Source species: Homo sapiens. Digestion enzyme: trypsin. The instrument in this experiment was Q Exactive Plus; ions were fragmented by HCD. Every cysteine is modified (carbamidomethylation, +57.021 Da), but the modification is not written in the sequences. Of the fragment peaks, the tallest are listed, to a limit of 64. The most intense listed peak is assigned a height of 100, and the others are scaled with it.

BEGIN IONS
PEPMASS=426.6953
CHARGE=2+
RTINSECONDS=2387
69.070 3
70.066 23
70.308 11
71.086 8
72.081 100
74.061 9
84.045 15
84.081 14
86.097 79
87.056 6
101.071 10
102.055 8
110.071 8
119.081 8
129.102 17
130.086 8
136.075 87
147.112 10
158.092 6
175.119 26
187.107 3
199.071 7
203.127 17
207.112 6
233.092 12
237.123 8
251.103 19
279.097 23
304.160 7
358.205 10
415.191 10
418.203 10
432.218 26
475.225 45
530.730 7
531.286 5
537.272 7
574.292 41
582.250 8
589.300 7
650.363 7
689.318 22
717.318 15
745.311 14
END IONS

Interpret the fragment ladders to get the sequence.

The precursor m/z of 426.6953 at charge 2+ translates to a neutral mass of 851.376 Da.

The y ladder begins at 19.018 (water plus a proton) and is read from the C-terminus:
y1 175.119: +156.101 = R
y2 304.160: +129.041 = E
y(n) 418.203: +114.043 = a gap consistent with N, or G + G
y(n) 475.225: +57.022 = G
y(n) 574.292: +99.067 = V
y(n) 689.318: +115.026 = D
Difference between MH+ and the last y ion: 163.07 = Y

Sequence with mass gaps: YDVG[gap 114.043]ER.

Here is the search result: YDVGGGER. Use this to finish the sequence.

114.043: GG, 114.043 by calculation
Total: 851.377 Da calculated, 851.376 Da from the precursor.

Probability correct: 99%
Ions assigned: 175.12 is y1, 304.16 is y2, 418.20 is y4, 475.23 is y5, 574.29 is y6, 689.32 is y7, 279.10 is b2, 158.09 is y1-NH3, 251.10 is a2, 72.08 is immonium V, 84.05 is immonium E-H2O, 102.06 is immonium E, 136.08 is immonium Y